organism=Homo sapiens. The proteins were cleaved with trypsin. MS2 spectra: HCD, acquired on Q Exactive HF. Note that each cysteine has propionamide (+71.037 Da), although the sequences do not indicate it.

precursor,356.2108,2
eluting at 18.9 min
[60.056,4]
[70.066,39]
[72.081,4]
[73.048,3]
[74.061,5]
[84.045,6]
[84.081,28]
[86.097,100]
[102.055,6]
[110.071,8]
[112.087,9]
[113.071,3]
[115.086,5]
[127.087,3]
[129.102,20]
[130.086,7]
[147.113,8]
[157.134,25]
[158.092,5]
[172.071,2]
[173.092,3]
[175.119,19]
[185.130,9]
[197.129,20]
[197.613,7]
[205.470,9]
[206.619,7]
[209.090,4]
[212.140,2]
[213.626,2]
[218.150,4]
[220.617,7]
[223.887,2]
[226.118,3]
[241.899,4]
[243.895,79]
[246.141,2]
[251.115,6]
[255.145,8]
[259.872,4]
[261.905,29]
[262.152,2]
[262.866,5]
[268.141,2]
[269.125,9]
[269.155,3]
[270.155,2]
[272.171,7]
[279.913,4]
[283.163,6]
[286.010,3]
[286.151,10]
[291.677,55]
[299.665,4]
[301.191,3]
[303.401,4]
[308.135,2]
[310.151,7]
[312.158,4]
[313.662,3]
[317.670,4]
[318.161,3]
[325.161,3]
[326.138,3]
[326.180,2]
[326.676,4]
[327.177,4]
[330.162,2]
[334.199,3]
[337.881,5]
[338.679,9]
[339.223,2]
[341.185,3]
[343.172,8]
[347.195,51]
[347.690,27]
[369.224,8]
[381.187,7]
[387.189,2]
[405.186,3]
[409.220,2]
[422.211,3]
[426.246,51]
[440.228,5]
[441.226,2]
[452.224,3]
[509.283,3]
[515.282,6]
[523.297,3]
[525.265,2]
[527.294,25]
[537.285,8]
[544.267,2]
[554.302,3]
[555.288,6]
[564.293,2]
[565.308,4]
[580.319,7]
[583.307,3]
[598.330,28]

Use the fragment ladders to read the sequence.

Precursor at m/z 356.2108 and 2+, hence neutral mass 710.407 Da.

y series, C-terminal residue first, counted from water plus a proton (19.018):
y1 147.113: +128.095 = K
y2 218.150: +71.037 = A
y4 426.246: +208.096 = a mass that would fit A + H
y5 527.294: +101.048 = T
y6 598.330: +71.036 = A
The last y ion falls 113.08 short of MH+, which corresponds to L/I

b series, N-terminal residue first, counted from a proton (1.007):
b2 185.130: +184.123 = a mass that would fit A + L/I
b 565.308: +380.178 = a gap of unknown composition
Remainder from the last b ion to MH+ minus water: 128.10 = K

What the steps support is LAT[208.096]AK; they leave the rest open. L = Leu or Ile.

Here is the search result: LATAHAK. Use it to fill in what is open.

208.096 Da is AH, whose residues add up to 208.096.
Its calculated mass is 710.408 Da, and the precursor gives 710.407.

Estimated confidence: 95%
Peak identities:
147.113,y1
218.150,y2
426.246,y4
213.626,y4++
527.294,y5
598.330,y6
299.665,y6++
185.130,b2
565.308,b6
129.102,y1-H2O
130.086,y1-NH3
409.220,y4-NH3
509.283,y5-H2O
255.145,y5-H2O++
580.319,y6-H2O
157.134,a2
310.151,TAH internal
381.187,ATAH internal
74.061,T immonium
84.081,K-NH3 immonium
86.097,L/I immonium
110.071,H immonium